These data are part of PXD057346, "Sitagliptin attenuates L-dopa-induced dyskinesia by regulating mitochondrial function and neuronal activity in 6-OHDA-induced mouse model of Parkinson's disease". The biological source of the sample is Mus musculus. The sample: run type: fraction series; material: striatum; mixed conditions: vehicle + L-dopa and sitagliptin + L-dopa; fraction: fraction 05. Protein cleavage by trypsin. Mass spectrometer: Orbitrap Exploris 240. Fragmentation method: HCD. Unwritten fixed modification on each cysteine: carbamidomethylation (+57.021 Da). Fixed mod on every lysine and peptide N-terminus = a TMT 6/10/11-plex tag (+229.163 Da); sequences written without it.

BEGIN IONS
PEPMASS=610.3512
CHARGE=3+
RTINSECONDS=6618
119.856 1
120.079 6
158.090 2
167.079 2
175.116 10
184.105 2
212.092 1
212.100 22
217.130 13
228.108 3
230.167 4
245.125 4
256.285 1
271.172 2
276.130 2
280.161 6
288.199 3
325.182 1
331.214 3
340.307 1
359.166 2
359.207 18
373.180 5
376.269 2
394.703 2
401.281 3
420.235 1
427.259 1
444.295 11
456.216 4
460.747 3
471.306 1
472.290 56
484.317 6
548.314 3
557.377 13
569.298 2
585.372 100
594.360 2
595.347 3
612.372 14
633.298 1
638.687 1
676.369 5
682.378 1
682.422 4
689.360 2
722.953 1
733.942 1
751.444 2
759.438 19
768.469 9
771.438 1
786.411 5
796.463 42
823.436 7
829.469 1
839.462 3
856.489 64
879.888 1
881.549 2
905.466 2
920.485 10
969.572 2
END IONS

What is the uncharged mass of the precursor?
Result 1828.032 Da; calc: (m/z − 1.00728) × 3.

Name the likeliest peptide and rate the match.
ELIPNIPFQM[+15.9949]LLR
Reliability: confident

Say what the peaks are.
y1	175.116
y2	288.199
y3	401.281
y4	548.314
y5	676.369
y6	823.436
y7	920.485
y7(2+)	460.747
b1	359.207
b2	472.290
b3	585.372
b4	682.422
b5	796.463
y1-NH3	158.090
y2-NH3	271.172
y4-CH4SO	484.317
y5-CH4SO	612.372
y6-CH4SO	759.438
y7-CH4SO	856.489
y8-CH4SO	969.572
a1	331.214
a2	444.295
a3	557.377
a5	768.469
int PN-CO	184.105
int PN	212.100
int PF-CO	217.130
int PF	245.125
int FQ	276.130
int IPN	325.182
int PFQ	373.180
int PNIPF	569.298
int PFQM[+15.9949]L	633.298
imm F	120.079
tag ion	230.167